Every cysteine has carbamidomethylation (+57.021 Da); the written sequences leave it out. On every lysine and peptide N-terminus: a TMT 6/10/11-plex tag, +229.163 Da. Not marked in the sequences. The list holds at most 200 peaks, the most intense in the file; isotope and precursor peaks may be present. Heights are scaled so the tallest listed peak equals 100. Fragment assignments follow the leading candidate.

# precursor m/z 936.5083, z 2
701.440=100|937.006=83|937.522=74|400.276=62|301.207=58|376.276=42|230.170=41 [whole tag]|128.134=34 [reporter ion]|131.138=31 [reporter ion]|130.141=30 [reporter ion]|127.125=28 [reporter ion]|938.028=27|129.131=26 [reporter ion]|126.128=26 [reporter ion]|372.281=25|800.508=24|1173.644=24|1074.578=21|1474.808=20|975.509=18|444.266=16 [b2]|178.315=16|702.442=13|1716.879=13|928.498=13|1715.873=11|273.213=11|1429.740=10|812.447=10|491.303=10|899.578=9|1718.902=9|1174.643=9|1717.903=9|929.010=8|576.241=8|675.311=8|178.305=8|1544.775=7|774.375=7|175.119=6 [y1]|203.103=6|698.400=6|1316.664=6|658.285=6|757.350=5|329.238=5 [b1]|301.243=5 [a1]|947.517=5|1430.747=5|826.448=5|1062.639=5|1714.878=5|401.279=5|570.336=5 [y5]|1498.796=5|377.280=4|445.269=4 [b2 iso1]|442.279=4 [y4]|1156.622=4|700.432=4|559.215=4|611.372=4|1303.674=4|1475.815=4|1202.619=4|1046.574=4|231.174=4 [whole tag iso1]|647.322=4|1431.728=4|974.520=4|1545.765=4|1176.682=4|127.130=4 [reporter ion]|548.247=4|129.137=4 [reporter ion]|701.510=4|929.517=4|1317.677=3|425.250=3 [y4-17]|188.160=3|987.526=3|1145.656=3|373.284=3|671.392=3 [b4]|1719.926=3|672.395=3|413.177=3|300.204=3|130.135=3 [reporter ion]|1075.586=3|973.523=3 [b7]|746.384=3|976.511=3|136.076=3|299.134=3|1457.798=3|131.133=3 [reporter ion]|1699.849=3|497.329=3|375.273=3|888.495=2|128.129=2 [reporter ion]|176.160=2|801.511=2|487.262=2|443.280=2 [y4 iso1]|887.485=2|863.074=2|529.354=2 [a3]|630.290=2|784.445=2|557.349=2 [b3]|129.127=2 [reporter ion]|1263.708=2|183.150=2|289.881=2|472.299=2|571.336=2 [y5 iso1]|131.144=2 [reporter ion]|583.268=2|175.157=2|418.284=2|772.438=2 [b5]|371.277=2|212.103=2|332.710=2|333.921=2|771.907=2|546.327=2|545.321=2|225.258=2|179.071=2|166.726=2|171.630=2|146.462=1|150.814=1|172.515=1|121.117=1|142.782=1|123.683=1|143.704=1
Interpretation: VDLNTNSLSEQPLGR [fairly confident, 90%]
Precursor error: +3.7 ppm; Bond coverage: 9 of 14

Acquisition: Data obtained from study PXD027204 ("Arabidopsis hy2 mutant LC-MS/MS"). Sample: Arabidopsis thaliana. Sample details: strain: Col-4; material: seedlings; genotype: wild type; medium: half-strength Murashige and Skoog, 1% sucrose, agar; fraction: 5. Peptides were produced with trypsin as the protease. Spectra from Orbitrap Fusion Lumos, fragmentation method HCD.